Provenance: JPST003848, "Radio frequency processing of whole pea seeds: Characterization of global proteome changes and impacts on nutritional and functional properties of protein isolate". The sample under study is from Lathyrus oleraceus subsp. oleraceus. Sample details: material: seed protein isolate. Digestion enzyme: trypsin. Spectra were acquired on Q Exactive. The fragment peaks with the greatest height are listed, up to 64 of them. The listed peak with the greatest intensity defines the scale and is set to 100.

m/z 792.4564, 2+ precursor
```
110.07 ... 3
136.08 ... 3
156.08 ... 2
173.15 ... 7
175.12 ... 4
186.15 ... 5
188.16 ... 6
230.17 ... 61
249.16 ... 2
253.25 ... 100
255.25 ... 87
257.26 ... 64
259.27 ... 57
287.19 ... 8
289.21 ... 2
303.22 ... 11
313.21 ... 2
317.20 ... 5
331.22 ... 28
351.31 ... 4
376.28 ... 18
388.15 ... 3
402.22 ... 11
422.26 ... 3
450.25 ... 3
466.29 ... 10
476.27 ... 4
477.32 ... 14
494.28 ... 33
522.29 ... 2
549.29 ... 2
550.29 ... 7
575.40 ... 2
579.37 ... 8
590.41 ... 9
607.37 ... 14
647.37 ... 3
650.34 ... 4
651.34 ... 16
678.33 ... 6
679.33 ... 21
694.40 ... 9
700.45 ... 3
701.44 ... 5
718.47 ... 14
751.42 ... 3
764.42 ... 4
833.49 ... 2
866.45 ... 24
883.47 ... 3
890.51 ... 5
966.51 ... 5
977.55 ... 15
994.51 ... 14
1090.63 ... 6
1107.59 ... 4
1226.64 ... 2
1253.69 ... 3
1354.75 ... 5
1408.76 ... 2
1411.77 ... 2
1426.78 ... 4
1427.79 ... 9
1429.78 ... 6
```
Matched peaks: y1 +K(+229.16) (376.28); y2 +T (477.32); y3 +L (590.41); y4 +Q (718.47); y5 +D (833.49); y6 +G (890.51); y7 +S (977.55); y8 +I (1090.63); y9 +Y (1253.69); b1 +(+229.16)-T (331.22); b2 +Y (494.28); b3 +I (607.37); b4 +S (694.40); b5 +G (751.42); b6 +D (866.45); b7 +Q (994.51); b8 +L (1107.59); y4-H2O (700.45); y4-NH3 (701.44); b2-H2O (476.27); a1 (303.22); a2 (466.29); a3 (579.37); a7 (966.51); SGDQ internal (388.15); immonium Y (136.08); cleaved tag (230.17)
Candidate: (+229.16)-TYISGDQLTK(+229.16)
Match confidence: secure, 99%
Precursor mass error: +0.6 ppm
Share of listed intensity explained: 41%
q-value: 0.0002
Protein match: Translation elongation factor EF1B beta/delta subunit guanine nucleotide exchange domain-containing protein (KIW84_020638, A0A9D4Y628)
Protein's organism: Pisum sativum
Neutral mass: 1582.898 Da